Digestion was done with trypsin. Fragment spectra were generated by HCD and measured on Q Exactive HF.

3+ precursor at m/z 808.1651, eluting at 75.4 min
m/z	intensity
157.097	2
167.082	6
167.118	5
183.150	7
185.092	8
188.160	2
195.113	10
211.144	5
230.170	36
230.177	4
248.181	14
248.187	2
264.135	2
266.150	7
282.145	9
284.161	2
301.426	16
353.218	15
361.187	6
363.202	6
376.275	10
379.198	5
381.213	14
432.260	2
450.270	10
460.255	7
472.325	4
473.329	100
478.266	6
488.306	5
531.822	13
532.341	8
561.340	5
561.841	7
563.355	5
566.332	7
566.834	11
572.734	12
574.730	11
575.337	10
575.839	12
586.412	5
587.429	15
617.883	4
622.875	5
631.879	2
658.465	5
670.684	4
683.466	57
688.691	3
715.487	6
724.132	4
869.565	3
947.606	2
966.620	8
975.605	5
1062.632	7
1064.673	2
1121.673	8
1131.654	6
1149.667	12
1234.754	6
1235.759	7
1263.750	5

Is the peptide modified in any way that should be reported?
Reportable modification: yes; a TMT 6/10/11-plex tag on the N-terminus, a TMT 6/10/11-plex tag on K1 and a TMT 6/10/11-plex tag on K17.

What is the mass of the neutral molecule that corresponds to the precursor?
Computed: 2421.473 Da. Method: (m/z − 1.00728) × 3.

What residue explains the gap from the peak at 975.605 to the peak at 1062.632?
They sit 87.027 apart, and that matches serine (S) (residue mass 87.032).

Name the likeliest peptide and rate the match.
[+229.1629]-K[+229.1629]AGPYSSLPPPSVPLPK[+229.1629] - 99%

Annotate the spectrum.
{"157.097": "internal-PS-28", "167.082": "internal-PS-18", "167.118": "internal-PP-28", "183.150": "internal-LP-28", "185.092": "internal-PS", "195.113": "internal-PP", "211.144": "internal-LP", "230.170": "tag ion", "264.135": "internal-PPS-18", "266.150": "internal-PSV-18", "282.145": "internal-PPS", "284.161": "internal-PSV", "376.275": "y(1)", "379.198": "internal-PPPS", "381.213": "internal-PPSV", "473.329": "y(2)", "478.266": "internal-PPPSV", "488.306": "b(5)(2+)", "531.822": "b(6)(2+)", "532.341": "y(8)(2+)", "566.332": "b(7)-18(2+)", "575.337": "b(7)(2+)", "575.839": "b(7)(2+) 13C", "586.412": "y(3)", "587.429": "b(1)", "622.875": "b(8)-18(2+)", "631.879": "b(8)(2+)", "658.465": "b(2)", "683.466": "y(4)", "715.487": "b(3)", "869.565": "y(6)", "947.606": "a(5)", "966.620": "y(7)", "975.605": "b(5)", "1062.632": "b(6)", "1121.673": "a(7)", "1131.654": "b(7)-18", "1149.667": "b(7)"}

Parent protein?
EG331392 protein (Gm5124, B2RQA0), residues 297 to 313.